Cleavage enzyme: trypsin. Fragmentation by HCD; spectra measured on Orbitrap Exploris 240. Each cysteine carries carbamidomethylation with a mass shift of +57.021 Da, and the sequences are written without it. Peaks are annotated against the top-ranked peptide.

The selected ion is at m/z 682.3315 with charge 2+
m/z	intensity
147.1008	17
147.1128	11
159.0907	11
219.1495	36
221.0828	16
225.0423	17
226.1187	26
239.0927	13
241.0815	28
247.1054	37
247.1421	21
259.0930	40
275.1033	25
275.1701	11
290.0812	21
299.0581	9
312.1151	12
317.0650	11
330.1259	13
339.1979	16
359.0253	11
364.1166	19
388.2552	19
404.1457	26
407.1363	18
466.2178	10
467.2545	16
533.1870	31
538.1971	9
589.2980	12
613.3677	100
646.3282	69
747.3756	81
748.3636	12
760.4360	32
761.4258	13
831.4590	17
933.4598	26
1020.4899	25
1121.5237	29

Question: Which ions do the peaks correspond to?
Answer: 613.3677 y5; 247.1054 a2; 760.4360 y6; 533.1870 b4; 404.1457 b3; 275.1033 b2; 388.2552 y3; 147.1128 y1; 275.1701 y2

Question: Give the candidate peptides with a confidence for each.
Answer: (-17.03)-QYEEAFPQLQK
Estimated probability: 0.99

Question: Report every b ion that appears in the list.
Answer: b2, b3 and b4.

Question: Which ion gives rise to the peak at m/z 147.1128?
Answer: The ion at m/z 147.1128 is y1, corresponding to the last residue (K), charge 1+.

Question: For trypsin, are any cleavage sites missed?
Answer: None present.

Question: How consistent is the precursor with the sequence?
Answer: Referenced to the computed m/z of 682.3301, the error is +2.1 ppm.